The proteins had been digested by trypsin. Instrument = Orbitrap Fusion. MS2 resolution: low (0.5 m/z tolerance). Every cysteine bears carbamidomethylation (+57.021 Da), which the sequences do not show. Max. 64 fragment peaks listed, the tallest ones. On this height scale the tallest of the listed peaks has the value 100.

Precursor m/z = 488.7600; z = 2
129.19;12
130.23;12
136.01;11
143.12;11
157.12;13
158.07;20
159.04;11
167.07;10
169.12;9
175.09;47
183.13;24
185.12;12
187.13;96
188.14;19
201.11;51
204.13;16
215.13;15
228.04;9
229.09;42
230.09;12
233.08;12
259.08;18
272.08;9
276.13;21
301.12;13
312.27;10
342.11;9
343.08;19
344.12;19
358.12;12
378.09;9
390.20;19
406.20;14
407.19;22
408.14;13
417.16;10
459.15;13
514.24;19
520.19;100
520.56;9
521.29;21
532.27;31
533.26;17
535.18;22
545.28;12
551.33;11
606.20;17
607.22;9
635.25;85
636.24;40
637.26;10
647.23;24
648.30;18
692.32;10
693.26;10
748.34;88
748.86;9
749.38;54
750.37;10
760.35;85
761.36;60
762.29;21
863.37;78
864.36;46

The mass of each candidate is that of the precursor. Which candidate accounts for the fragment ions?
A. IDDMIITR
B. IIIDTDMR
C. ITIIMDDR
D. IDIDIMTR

IDIDIMTR, choice D.

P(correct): 0.99
Matched peaks:
  520.19 y4
  748.34 y6
  635.25 y5
  863.37 y7
  201.11 a2
  175.09 y1
  864.36 y7 isotope
  229.09 b2
  636.24 y5 isotope
  407.19 y3
  276.13 y2
  158.07 y1-NH3
  259.08 y2-NH3
  157.12 y1-H2O
  342.11 b3